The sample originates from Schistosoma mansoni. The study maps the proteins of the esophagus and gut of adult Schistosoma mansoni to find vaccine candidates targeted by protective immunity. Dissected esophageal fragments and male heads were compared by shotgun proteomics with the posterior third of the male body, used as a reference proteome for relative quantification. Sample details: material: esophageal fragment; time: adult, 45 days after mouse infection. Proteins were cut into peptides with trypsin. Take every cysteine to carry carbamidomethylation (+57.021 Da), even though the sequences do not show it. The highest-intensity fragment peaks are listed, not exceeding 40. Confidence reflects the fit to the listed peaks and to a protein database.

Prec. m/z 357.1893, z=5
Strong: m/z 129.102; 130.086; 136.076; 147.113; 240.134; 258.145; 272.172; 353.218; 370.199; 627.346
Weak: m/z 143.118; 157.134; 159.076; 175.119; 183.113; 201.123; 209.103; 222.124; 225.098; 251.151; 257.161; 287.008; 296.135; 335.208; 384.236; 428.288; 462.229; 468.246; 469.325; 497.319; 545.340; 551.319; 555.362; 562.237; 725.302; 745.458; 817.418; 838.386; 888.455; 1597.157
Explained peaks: y1 at 147.113; y4 at 551.319; y6 at 817.418; y7 at 888.455; b2 at 258.145; y1-H2O at 129.102; y1-NH3 at 130.086; y2-H2O at 257.161; b2-H2O at 240.134; b3-H2O at 353.218; b4-H2O at 468.246; b7-H2O^2+ at 370.199; int SHA at 296.135; imm Y at 136.076
Ranking: {"EKLDALSHAHEYLQK": "90%"}
Chemical formula: C79H124N22O25
Monoisotopic mass: 1780.9108 Da
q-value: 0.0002
Protein: Putative gelsolin (G4VIJ1)
Protein positions: 325-339
Protein's organism: Schistosoma mansoni
Precursor neutral mass: 1780.910 Da
Order not fixed by the main ion series: E1-K2, L3-H8, H10-E11, Y12-Q14